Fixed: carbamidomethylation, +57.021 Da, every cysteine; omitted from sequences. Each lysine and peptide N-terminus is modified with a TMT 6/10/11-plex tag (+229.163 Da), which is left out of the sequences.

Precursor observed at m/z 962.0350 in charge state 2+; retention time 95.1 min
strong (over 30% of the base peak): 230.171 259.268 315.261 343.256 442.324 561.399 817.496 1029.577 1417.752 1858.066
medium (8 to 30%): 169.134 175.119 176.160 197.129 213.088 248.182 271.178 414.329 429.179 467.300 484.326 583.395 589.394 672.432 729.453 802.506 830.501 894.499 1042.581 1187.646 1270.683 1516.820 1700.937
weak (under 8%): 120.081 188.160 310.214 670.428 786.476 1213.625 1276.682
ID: IVFM(+15.99)GTPDFSVPVLR (high, 99%)
Precursor mass error: +0.8 ppm | Bonds covered: 10 of 14 | Source protein: Methionyl-tRNA formyltransferase (fmt, P94463) | Measured neutral mass: 1922.055 Da
Fragment ions: 175.119 y1, 484.326 y4, 583.395 y5, 670.428 y6, 817.496 y7, 1029.577 y9, 1187.646 y11, 343.256 b1, 442.324 b2, 589.394 b3, 894.499 b6, 271.178 y2-NH3, 467.300 y4-NH3, 1270.683 y12-CH4SO, 1417.752 y13-CH4SO, 1516.820 y14-CH4SO, 672.432 b4-CH4SO, 729.453 b5-CH4SO, 830.501 b6-CH4SO, 1042.581 b8-CH4SO, 1276.682 b10-CH4SO, 315.261 a1, 414.329 a2, 561.399 a3, 169.134 internal-VP-CO, 197.129 internal-VP, 213.088 internal-PD, 310.214 internal-PVL, 120.081 Imm-F, 230.171 whole tag

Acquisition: Derived from Bacillus subtilis PY79. Sample details: strain: PY79; material: mature spores; extract: high pH reversed-phase peptide fraction; fraction: 8. The enzyme used for digestion was trypsin. The mass spectrometer was Orbitrap Fusion.